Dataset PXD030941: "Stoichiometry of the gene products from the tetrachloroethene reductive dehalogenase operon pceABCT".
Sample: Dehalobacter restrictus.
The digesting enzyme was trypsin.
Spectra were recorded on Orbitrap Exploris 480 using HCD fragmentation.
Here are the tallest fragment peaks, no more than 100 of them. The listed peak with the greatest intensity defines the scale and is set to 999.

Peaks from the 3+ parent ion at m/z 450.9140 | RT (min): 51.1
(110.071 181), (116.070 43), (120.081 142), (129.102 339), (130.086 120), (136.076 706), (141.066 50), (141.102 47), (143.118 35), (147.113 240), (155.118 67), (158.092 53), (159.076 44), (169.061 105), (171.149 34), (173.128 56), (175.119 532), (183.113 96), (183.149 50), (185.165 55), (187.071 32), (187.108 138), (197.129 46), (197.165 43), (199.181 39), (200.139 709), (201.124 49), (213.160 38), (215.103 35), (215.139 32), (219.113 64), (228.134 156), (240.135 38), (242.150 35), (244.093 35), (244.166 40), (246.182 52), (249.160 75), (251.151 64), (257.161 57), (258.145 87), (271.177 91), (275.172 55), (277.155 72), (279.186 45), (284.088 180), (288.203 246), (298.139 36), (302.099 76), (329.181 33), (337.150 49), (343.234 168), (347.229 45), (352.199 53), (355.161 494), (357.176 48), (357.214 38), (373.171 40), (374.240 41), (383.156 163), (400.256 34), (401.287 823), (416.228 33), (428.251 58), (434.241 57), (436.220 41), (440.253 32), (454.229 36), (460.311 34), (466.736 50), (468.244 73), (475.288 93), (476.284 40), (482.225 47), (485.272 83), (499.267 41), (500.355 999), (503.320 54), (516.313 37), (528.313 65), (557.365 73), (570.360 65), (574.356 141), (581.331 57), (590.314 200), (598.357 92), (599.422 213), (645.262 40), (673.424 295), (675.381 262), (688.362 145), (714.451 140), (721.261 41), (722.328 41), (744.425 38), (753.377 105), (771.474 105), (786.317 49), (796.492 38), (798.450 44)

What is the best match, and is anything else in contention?
#1 KIDQLYDSLQK 99%

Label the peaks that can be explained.
y1-H2O (129.102), y1-NH3 (130.086), immonium Y (136.076), y1 (147.113), y2-H2O (257.161), y2-NH3 (258.145), y2 (275.172), b3 (357.214), b4-NH3 (468.244), y4 (475.288), b4 (485.272), a5 (570.360), b5-NH3 (581.331), y5 (590.314), b5 (598.357), y6 (753.377)
Further peaks fit a co-eluting peptide: M(ox)HFSSDAPLSIK (3+, m/z 450.22): y3 (347.229), y4 (460.311), y5 (557.365), b6 (721.261)